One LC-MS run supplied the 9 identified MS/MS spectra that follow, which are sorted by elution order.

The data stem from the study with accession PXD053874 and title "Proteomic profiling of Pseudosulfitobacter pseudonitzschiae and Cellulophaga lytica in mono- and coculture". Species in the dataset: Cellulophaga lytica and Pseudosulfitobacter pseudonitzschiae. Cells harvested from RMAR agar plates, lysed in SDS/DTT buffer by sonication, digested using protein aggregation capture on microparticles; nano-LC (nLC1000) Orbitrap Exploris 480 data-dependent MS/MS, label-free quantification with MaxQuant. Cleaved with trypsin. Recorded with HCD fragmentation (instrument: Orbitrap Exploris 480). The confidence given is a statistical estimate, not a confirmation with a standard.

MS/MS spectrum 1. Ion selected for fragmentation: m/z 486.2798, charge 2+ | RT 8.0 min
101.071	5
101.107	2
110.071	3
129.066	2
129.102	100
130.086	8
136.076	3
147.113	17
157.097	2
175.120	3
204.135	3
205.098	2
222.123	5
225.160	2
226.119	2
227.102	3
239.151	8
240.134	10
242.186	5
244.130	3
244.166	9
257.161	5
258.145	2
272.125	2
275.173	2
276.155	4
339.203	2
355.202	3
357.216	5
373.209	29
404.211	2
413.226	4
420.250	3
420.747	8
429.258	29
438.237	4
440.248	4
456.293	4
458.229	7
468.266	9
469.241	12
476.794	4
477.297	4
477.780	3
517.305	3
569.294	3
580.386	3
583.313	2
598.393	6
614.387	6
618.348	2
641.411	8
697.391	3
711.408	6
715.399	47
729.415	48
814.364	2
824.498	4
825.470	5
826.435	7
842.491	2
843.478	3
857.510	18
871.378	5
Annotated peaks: y1 +K 147.113, y2 +E 276.155, y3 +Q 404.211, y4 +L 517.305, y5 +T 618.348, y6 +P 715.399, b2 +KQ 257.161, b7++ 413.226, y1-H2O 129.102, y1-NH3 130.086, y2-H2O 258.145, y6-H2O 697.391, y7-NH3 826.435, b2-H2O 239.151, b2-NH3 240.134, b4-NH3 438.237, a1 101.107, internal-QPTL 440.248, internal-PTLQE 569.294, imm Q 101.071
Proposed sequence: KQPTLQEK [firm, 99%]
Looks chimeric with: IKDKLPEK (2+, m/z 485.80): b2 242.186, b3 357.216, y3 373.209, b5 598.393, y5 614.387, y6 729.415, y7 857.510

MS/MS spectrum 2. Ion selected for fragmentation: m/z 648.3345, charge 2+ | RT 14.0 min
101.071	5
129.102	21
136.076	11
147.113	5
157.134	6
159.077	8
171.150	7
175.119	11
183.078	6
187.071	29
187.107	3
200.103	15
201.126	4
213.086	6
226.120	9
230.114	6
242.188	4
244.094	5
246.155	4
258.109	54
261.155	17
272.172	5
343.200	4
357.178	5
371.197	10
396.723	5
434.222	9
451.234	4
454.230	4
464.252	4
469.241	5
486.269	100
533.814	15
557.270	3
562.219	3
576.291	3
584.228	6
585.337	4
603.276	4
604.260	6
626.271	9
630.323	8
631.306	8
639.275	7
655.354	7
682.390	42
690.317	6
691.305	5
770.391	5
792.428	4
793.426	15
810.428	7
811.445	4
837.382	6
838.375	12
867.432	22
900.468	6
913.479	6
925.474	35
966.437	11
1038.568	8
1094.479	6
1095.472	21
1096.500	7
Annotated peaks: y1 +K 147.113, y2 +N 261.155, y4 +PQ 486.269, y5 +V 585.337, y6 +P 682.390, y8 +DQ 925.474, y9 +I 1038.568, b2 +DA 187.071, b3 +A 258.109, b4 +I 371.197, y1-H2O 129.102, y4-NH3 469.241, y7-NH3 793.426, y8-H2O++ 454.230, a2 159.077, a3 230.114, a4 343.200, internal-QP 226.120, internal-DQ 244.094, internal-IDQ 357.178, imm Q 101.071
Proposed sequence: DAAIDQPVPQNK [firm, 99%]

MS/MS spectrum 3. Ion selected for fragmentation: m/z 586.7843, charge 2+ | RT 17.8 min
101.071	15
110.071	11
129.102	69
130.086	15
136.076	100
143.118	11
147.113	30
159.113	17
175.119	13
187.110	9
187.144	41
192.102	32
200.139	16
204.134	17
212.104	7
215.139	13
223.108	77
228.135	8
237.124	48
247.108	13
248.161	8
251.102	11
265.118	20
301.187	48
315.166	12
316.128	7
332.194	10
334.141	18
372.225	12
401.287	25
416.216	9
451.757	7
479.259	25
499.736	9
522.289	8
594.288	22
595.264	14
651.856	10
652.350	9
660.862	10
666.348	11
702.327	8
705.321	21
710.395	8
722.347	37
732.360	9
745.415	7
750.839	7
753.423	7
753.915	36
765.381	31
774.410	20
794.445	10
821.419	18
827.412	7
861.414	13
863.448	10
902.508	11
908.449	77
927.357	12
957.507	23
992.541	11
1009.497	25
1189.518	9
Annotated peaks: y1 +K 147.113, y2 +G 204.134, y3 +Q 332.194, y4 +F 479.259, y5 +D 594.288, y6 +Q 722.347, y7 +V 821.419, y8 +S 908.449, y9 +T 1009.497, b2 +YT 265.118, y1-H2O 129.102, y1-NH3 130.086, y2-NH3 187.110, y3-NH3 315.166, y6-NH3 705.321, b2-H2O 247.108, b3-H2O 334.141, a2 237.124, internal-VQ-CO 200.139, internal-VQ 228.135, internal-TSVQ 416.216, imm Q 101.071, imm Y 136.076
Proposed sequence: YTSVQDFQGK [firm, 99%]

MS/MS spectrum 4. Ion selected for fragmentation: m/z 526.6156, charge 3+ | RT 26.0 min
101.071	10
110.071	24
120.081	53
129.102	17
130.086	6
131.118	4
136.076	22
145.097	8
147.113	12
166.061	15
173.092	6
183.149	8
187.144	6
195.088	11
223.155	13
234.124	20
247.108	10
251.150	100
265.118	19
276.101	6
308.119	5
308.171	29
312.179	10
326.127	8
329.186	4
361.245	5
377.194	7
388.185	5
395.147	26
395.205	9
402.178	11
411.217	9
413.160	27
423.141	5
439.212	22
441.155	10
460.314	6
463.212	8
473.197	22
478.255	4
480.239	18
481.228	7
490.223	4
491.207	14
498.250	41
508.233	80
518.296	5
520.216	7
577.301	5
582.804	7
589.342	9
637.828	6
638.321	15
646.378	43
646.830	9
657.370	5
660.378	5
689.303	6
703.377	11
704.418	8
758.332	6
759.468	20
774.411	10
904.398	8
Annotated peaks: y1 +K 147.113, y5 518.296, y8 +NAA 774.411, y11++ +DFK 582.804, y12++ +Q 646.830, y13++ +I 703.377, b2 +AT 173.092, y1-H2O 129.102, y1-NH3 130.086, y12-H2O++ 637.828, y12-NH3++ 638.321, a2 145.097, imm Q 101.071, imm F 120.081
Proposed sequence: ATIQDFKNAASNAVK [firm, 99%]

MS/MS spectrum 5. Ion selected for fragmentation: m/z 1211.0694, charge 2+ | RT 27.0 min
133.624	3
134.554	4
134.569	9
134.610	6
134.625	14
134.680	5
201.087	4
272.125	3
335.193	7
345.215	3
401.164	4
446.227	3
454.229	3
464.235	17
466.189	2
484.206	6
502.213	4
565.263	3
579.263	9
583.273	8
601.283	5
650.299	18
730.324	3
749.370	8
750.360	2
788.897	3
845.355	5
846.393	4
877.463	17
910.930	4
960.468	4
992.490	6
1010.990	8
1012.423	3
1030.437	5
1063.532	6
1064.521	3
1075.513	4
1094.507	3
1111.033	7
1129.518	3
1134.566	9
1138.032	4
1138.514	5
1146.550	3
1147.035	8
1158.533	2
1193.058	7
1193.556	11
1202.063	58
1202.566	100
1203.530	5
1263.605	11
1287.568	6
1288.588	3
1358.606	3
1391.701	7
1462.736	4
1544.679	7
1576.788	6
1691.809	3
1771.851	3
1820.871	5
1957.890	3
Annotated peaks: y3 +TSK 335.193, y4 +E 464.235, y5 +D 579.263, y6 +A 650.299, y7 +V 749.370, y8 +K 877.463, y9 +D 992.490, y10 +A 1063.532, y11 +A 1134.566, y12 +E 1263.605, y13 +K 1391.701, y14 +A 1462.736, y15 +N 1576.788, y15++ 788.897, y16 +D 1691.809, y17 +E 1820.871, y17++ 910.930, y18++ +V 960.468, y19++ +T 1010.990, y20++ +E 1075.513, y21++ +A 1111.033, y22++ +A 1146.550, b2 +EA 201.087, b3 +A 272.125, b4 +E 401.164, b5 +T 502.213, b6 +V 601.283, b7 +E 730.324, b8 +D 845.355, b10 +NA 1030.437, b11 +K 1158.533, b12 +E 1287.568, b13 +A 1358.606, b15 +AD 1544.679, b17 +KV 1771.851, b19 +AD 1957.890, b21++ +ET 1094.507, b22++ +S 1138.032, y4-H2O 446.227, b5-H2O 484.206, b6-H2O 583.273, b10-H2O 1012.423, b22-NH3++ 1129.518, precursor-H2O++ 1202.063, precursor-NH3++ 1202.566
Proposed sequence: EAAETVEDNAKEAADKVADETSK [firm, 99%]

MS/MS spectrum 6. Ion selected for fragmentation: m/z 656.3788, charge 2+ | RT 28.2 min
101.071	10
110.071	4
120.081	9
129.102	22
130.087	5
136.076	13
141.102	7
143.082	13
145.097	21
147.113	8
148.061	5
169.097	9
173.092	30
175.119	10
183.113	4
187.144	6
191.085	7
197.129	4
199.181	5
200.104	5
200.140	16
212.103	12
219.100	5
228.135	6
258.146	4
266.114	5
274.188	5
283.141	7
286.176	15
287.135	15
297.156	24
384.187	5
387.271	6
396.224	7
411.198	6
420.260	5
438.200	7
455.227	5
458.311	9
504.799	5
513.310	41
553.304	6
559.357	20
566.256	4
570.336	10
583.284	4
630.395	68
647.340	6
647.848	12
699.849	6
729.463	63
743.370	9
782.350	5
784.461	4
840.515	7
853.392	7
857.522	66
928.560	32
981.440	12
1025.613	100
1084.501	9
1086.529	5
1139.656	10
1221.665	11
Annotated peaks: y1 +R 175.119, y2 +V 274.188, y3 +I 387.271, y4 +A 458.311, y5 +T 559.357, y6 +A 630.395, y7 +V 729.463, y8 +Q 857.522, y9 +A 928.560, y10 +P 1025.613, y10++ 513.310, y11 +N 1139.656, y11++ 570.336, b2 +TA 173.092, b3 +N 287.135, b4 +P 384.187, b5 +A 455.227, b6 +Q 583.284, y8-H2O++ 420.260, y10-NH3++ 504.799, b5-NH3 438.200, b6-NH3 566.256, a2 145.097, internal-PA-CO 141.102, internal-PA 169.097, internal-AQ 200.104, internal-QV-CO 200.140, internal-NP 212.103, internal-QV 228.135, internal-ANP 283.141, internal-TAI 286.176, internal-PAQ 297.156, internal-PAQV 396.224, internal-NPAQ 411.198, imm Q 101.071
Proposed sequence: TANPAQVATAIVR [good, 90%]

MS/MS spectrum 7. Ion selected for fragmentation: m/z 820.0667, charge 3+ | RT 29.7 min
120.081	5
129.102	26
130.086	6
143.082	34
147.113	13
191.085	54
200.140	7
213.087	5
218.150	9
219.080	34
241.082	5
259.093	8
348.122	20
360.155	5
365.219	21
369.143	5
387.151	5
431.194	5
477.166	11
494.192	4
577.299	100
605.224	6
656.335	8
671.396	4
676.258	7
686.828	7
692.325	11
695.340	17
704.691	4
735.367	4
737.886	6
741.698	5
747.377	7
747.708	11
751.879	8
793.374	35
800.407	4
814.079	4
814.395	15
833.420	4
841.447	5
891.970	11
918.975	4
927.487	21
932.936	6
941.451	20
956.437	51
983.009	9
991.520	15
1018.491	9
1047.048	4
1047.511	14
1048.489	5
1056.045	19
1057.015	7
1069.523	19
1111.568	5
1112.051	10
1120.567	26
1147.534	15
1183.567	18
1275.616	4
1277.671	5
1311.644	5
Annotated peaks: y1 +K 147.113, y2 +A 218.150, y3 +F 365.219, y5 +PD 577.299, y6 +D 692.325, y7 +T 793.374, y8 +Y 956.437, y9 +L 1069.523, y10 +N 1183.567, y11++ +K 656.335, y14++ +KIE 841.447, y15++ +T 891.970, y16++ +A 927.487, y17++ +Q 991.520, y18++ +E 1056.045, y19++ +E 1120.567, y19+++ 747.377, b2 +SM 219.080, b3 +E 348.122, b4 +E 477.166, b5 +Q 605.224, b6 +A 676.258, b9 +TKI 1018.491, b10 +E 1147.534, b11 +K 1275.616, b12++ +N 695.340, b13++ +L 751.879, b14++ +Y 833.420, b16++ +TD 941.451, y1-H2O 129.102, y1-NH3 130.086, y2-H2O 200.140, y16-NH3++ 918.975, y17-NH3++ 983.009, y19-NH3++ 1112.051, b12-NH3++ 686.828, b16-NH3++ 932.936, a2 191.085, precursor-NH3+++ 814.395, internal-DP 213.087, internal-EE-H2O 241.082, internal-EE 259.093, internal-PDF 360.155, internal-EEQ-H2O 369.143, internal-EEQ 387.151, internal-PDFA 431.194, imm F 120.081, y19+++ M+1 747.708
Proposed sequence: SMEEQATKIEKNLYTDPDFAK [firm, 99%]

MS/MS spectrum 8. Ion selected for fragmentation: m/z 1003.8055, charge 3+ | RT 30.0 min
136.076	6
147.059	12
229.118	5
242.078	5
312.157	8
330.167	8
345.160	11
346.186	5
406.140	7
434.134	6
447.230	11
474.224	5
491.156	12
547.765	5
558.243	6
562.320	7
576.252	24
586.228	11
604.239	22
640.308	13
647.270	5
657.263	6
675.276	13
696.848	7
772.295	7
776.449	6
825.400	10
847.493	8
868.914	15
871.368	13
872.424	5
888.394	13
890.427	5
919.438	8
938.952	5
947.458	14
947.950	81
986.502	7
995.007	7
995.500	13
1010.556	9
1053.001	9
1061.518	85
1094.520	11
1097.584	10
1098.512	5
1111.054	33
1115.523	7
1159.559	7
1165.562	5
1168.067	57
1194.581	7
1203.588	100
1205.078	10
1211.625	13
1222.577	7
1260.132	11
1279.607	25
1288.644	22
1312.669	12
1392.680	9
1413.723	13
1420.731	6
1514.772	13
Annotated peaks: y4 346.186, y5 +T 447.230, y9 890.427, y10 +G 947.458, y10++ 474.224, y11 +F 1094.520, y11++ 547.765, y12 +A 1165.562, y13 +G 1222.577, y14 +G 1279.607, y14++ 640.308, y15 +I 1392.680, y15++ 696.848, y18++ +GAE 825.400, y19++ +S 868.914, y20++ +T 919.438, y21++ +G 947.950, y23++ +NI 1061.518, y24++ +V 1111.054, y25++ +N 1168.067, y26++ +A 1203.588, y27++ +I 1260.132, y28++ +G 1288.644, b4 434.134, b5 +G 491.156, b6 +I 604.239, b7 +A 675.276, b9 +NV 888.394, b11 +NI 1115.523, y9-H2O 872.424, y21-H2O++ 938.952, y22-H2O++ 995.500, y23-NH3++ 1053.001, y25-NH3++ 1159.559, y26-H2O++ 1194.581, b3-H2O 242.078, b6-H2O 586.228, b7-H2O 657.263, b8-NH3 772.295, b9-NH3 871.368, a4 406.140, internal-C[+71.0371]GI 345.160
Proposed sequence: GSDC[+71.0371]GIANVNIGTSGAEIGGAFGGEKETGGGR [good, 90%]

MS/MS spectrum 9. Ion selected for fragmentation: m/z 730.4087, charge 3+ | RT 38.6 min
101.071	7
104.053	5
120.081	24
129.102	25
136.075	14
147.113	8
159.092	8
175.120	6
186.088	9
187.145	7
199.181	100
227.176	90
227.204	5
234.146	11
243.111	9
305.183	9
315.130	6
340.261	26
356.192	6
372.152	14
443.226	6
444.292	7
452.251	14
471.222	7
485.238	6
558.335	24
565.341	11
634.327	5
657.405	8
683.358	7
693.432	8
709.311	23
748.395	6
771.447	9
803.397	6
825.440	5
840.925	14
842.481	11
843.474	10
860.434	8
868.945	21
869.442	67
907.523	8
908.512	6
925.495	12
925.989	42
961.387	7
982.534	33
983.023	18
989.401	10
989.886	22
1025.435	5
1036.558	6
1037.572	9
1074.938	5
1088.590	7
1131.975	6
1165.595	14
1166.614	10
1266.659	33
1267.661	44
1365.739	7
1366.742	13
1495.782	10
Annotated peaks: y1 +K 147.113, y2 +S 234.146, y3 +A 305.183, y4 +F 452.251, y5 +L 565.341, y6 +K 693.432, y8 +DV 907.523, y9 +E 1036.558, y10 +E 1165.595, y11 +T 1266.659, y12 +V 1365.739, y12++ 683.358, y16++ 868.945, y17++ +L 925.495, b2 +LI 227.176, b3 +I 340.261, y1-H2O 129.102, y14-NH3++ 803.397, y16-NH3++ 860.434, a2 199.181, internal-GQ 186.088, internal-GGQ 243.111, internal-GQE 315.130, internal-LGGQ 356.192, internal-GGQE 372.152, imm Q 101.071, imm F 120.081, y11 M+1 1267.661
Proposed sequence: LIILGGQEVTEEDVKLFASK [firm, 99%]